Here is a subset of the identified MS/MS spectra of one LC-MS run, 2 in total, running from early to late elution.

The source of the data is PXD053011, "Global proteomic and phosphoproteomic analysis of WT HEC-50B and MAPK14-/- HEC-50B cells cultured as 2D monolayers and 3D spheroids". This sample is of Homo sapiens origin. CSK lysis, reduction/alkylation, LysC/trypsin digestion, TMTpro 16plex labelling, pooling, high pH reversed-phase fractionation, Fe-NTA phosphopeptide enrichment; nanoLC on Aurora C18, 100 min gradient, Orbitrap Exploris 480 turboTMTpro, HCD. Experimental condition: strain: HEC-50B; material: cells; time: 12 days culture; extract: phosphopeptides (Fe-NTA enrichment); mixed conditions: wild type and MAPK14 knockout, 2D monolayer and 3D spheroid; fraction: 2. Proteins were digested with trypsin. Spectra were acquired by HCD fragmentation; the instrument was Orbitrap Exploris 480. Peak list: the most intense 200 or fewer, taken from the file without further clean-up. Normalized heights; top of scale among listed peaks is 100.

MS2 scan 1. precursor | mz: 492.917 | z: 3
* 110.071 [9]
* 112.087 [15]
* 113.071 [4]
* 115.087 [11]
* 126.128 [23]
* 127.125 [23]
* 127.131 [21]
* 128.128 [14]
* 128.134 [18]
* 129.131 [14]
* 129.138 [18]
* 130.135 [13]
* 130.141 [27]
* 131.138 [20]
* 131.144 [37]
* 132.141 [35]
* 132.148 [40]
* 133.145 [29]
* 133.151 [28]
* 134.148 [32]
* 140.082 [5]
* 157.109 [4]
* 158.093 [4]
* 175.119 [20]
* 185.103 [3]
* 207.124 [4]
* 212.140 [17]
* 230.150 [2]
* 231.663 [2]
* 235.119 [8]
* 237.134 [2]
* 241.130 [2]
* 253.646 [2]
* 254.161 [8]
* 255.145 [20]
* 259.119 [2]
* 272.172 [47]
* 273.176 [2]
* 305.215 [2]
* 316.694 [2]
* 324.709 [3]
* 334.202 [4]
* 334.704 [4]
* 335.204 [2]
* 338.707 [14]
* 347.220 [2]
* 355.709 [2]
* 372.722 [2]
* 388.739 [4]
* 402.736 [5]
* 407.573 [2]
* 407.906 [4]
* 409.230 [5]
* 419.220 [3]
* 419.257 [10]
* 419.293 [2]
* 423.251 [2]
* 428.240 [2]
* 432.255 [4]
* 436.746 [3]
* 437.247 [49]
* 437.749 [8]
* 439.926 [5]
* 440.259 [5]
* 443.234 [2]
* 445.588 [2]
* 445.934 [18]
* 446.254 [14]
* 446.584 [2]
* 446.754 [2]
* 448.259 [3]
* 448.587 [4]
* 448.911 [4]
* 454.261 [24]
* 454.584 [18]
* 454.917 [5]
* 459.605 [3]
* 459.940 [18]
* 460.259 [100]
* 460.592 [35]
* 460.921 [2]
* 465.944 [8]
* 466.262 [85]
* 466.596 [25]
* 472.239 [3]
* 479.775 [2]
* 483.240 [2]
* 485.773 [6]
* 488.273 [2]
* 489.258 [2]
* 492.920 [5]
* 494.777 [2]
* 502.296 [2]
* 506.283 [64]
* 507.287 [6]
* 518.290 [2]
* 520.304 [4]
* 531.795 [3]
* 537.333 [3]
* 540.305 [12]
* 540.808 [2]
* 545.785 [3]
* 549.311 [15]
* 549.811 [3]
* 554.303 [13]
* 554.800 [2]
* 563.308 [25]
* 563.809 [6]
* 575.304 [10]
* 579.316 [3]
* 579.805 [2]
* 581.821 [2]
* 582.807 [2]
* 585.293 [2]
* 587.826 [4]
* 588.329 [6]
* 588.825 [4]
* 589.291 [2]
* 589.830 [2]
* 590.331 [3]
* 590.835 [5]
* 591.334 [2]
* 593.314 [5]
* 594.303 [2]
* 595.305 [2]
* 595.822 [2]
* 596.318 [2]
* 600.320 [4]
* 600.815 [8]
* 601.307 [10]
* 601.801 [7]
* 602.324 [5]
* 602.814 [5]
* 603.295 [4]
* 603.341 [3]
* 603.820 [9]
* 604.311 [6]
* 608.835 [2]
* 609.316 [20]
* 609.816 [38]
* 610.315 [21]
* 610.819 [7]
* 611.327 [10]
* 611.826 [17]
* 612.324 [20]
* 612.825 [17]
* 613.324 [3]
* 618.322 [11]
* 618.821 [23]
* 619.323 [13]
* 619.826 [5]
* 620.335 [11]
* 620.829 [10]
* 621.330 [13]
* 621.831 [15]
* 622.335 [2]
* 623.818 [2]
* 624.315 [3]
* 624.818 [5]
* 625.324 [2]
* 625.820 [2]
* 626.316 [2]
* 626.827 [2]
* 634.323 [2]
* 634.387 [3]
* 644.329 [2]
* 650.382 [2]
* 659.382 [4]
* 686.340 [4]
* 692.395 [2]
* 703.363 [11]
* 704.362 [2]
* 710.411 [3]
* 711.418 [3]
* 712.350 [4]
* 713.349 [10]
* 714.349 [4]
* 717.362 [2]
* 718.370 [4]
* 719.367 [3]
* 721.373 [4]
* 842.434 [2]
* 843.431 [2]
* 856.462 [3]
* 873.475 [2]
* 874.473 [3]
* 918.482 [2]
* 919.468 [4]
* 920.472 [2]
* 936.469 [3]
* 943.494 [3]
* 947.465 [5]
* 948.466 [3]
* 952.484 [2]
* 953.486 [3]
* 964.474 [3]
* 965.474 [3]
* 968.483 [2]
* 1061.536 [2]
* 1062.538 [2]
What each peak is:
y1+: 175.119
y2+: 272.172
y3+: 409.230
y4+: 506.283
y4++: 253.646
b1+: 419.257
b2+: 520.304
b3++: 338.707
b4++: 402.736
b7++: 603.295
y1-H2O+: 157.109
y1-NH3+: 158.093
y2-H2O+: 254.161
y2-NH3+: 255.145
y4-H2O+: 488.273
y4-NH3+: 489.258
y5-H3PO4+: 575.304
y6-H3PO4+: 703.363
b2-H2O+: 502.296
b3-NH3+: 659.382
b5-H3PO4++: 437.247
b6-H3PO4++: 485.773
b7-H3PO4++: 554.303
precursor-H3PO4+++: 460.259
precursor+++: 492.920
H immonium: 110.071
R-NH3 immonium: 112.087
whole tag: 305.215
tag reporter: 126.128
tag reporter: 127.125
tag reporter: 127.131
tag reporter: 128.128
tag reporter: 128.134
tag reporter: 129.131
tag reporter: 129.138
tag reporter: 130.135
tag reporter: 130.141
tag reporter: 131.138
tag reporter: 131.144
tag reporter: 132.141
tag reporter: 132.148
tag reporter: 133.145
tag reporter: 133.151
tag reporter: 134.148
y2+ isotope: 273.176
b5-H3PO4++ isotope: 437.749
precursor-H3PO4+++ isotope: 460.592
y4+ isotope: 507.287
b7-H3PO4++ isotope: 554.800
y6-H3PO4+ isotope: 704.362
Candidates, best first:
1. [TMTpro]-NTRQS[Phospho]PHPR 0.99
Mods: a TMTpro tag on the N-terminus and phosphorylation on S5 | Formula: C52[13C]7H99N20[15N]2O20P | Monoisotopic mass: 1475.7319 Da | Intensity explained: 49% | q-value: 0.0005

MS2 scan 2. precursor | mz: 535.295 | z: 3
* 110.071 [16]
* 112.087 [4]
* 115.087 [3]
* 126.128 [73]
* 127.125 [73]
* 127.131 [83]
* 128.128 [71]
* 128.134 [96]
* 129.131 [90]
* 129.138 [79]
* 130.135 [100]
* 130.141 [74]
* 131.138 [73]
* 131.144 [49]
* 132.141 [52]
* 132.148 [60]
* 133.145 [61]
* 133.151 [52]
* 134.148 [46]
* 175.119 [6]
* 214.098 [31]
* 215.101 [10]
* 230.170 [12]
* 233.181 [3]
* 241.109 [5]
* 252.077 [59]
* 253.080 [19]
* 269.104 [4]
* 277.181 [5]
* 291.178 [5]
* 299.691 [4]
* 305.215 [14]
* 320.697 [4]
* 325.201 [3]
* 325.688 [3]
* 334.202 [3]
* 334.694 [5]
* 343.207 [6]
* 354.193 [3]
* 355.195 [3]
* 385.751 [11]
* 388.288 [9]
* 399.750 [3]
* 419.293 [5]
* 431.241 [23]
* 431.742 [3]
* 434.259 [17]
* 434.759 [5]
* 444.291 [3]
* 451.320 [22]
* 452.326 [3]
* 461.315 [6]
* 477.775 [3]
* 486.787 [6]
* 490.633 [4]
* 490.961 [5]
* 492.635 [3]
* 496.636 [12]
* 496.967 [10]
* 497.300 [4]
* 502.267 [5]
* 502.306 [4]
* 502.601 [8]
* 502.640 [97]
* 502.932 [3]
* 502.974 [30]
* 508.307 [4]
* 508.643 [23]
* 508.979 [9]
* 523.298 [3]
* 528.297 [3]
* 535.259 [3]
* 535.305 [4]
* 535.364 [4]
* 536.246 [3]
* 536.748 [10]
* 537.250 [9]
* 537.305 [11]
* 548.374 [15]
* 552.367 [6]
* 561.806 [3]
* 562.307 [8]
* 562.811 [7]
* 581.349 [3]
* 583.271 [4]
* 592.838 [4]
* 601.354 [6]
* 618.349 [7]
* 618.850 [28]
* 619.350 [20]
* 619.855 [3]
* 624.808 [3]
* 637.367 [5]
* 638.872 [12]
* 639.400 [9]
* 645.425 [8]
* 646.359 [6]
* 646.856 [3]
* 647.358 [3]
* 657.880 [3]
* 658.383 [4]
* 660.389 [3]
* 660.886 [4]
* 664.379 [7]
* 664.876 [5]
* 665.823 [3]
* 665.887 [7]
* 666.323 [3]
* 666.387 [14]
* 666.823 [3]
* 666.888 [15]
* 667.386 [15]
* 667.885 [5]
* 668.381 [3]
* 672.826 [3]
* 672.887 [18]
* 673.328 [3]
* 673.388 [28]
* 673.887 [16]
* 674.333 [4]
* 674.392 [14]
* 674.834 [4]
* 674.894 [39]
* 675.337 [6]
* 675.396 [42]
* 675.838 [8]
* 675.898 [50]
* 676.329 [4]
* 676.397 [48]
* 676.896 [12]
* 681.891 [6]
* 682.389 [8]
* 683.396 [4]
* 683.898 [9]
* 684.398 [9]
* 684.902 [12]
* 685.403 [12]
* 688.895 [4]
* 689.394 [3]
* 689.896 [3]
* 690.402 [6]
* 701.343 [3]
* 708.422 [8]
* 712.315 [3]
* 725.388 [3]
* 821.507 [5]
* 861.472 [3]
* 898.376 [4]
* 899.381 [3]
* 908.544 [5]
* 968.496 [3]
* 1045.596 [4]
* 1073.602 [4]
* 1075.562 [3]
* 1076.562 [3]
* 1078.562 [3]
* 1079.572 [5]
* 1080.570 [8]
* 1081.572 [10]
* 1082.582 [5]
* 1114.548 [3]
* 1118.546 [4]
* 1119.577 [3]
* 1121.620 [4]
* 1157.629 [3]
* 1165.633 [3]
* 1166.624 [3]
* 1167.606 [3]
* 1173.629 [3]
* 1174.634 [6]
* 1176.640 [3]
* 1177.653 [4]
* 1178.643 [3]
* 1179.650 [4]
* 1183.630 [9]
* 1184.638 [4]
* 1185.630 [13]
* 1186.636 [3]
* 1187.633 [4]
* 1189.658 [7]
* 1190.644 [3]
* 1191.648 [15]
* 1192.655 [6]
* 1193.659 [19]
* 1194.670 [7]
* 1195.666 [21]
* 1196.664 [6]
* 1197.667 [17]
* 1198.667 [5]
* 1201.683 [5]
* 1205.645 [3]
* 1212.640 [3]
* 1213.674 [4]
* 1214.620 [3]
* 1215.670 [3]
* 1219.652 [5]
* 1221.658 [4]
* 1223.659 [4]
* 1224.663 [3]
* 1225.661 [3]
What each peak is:
y1+: 451.320
y2+: 552.367
y3+: 639.400
b1+: 461.315
b2++: 299.691
b3+: 685.403
b3++: 343.207
b4++: 399.750
y4-H3PO4+: 708.422
y5-H3PO4+: 821.507
y6-H3PO4+: 908.544
y7-H3PO4+: 1045.596
y7-H3PO4++: 523.298
b2-NH3+: 581.349
b2-NH3++: 291.178
b3-H2O++: 334.202
b3-NH3++: 334.694
b5-H3PO4++: 434.259
b6-H3PO4++: 477.775
b7-H3PO4++: 528.297
precursor-H3PO4+++: 502.640
H immonium: 110.071
R-NH3 immonium: 112.087
whole tag: 305.215
tag reporter: 126.128
tag reporter: 127.125
tag reporter: 127.131
tag reporter: 128.128
tag reporter: 128.134
tag reporter: 129.131
tag reporter: 129.138
tag reporter: 130.135
tag reporter: 130.141
tag reporter: 131.138
tag reporter: 131.144
tag reporter: 132.141
tag reporter: 132.148
tag reporter: 133.145
tag reporter: 133.151
tag reporter: 134.148
b5-H3PO4++ isotope: 434.759
y1+ isotope: 452.326
precursor-H3PO4+++ isotope: 502.974
Candidates, best first:
1. [TMTpro]-RHSLS[Phospho]STK[TMTpro] 0.90
Mods: a TMTpro tag on the N-terminus, phosphorylation on S5 and a TMTpro tag on K8 | Formula: C53[13C]14H117N16[15N]4O22P | Monoisotopic mass: 1602.8740 Da | Intensity explained: 53% | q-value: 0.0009